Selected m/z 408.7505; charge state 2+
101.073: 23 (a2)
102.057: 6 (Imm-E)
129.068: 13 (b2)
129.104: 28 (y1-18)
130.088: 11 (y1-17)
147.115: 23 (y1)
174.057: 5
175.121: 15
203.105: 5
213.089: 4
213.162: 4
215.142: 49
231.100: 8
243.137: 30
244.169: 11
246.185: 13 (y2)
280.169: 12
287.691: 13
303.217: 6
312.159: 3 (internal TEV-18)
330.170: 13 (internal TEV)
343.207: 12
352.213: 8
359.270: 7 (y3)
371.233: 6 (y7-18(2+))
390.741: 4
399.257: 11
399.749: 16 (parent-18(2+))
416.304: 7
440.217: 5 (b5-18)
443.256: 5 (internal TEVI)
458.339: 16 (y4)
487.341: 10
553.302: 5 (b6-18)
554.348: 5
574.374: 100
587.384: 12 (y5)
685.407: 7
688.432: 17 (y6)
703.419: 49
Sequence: GATEVIVK
Confidence: 99%
Next best: none
Calculated mass: 815.4753 Da
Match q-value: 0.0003

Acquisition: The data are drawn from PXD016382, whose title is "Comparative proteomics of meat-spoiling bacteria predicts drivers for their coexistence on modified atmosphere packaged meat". Recorded for this sample: material: bacterial cells; medium: meat simulation medium; time: exponential growth phase. Digestion: trypsin. Instrument: Q Exactive HF-X (fragmentation by HCD).